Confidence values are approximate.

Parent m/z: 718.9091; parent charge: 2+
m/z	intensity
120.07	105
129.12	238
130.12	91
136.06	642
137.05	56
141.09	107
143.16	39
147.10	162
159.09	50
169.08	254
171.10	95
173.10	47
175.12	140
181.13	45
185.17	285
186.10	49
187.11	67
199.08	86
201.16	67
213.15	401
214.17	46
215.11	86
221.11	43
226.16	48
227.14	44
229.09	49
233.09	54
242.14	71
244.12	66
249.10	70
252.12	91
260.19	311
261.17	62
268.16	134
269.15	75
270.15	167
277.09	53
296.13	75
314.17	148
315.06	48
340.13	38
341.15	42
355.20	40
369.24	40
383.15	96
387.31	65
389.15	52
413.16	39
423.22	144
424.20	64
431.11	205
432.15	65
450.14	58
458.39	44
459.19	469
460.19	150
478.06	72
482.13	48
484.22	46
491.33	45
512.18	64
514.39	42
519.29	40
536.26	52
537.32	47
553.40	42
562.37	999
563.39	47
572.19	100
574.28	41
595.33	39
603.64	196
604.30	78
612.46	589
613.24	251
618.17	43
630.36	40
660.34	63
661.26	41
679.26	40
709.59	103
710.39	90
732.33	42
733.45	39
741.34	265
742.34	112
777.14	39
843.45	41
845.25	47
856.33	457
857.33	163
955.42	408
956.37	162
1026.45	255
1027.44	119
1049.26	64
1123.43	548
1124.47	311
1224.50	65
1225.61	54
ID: VLTPAVDEPQLVR - 0.99
Elemental formula: C64H109N17O20
Calculated monoisotopic mass: 1435.8035 Da
Error: +0.1 ppm
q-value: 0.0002
Observed mass: 1435.804 Da
Order taken from the database: V1-L2, E8-Q10, L11-V12
Ions assigned: 175.12 y1 | 185.17 a2 | 213.15 b2 | 296.13 b3-H2O | 314.17 b3 | 369.24 y3-H2O | 383.15 a4 | 387.31 y3 | 482.13 b5 | 562.37 y10²⁺ | 595.33 y5-NH3 | 612.46 y5 or y11²⁺ | 741.34 y6 | 742.34 y6 isotope | 856.33 y7 | 857.33 y7 isotope | 955.42 y8 | 956.37 y8 isotope | 1026.45 y9 | 1027.44 y9 isotope | 1123.43 y10 | 1124.47 y10 isotope | 1224.50 y11 | 1225.61 y11 isotope

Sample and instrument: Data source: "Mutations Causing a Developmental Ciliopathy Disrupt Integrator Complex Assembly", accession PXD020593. The study's record names Drosophila melanogaster and Homo sapiens. The sample was digested using trypsin. Analysis was carried out on Orbitrap Fusion. Fragment masses are of low resolution, good to about 0.5 m/z.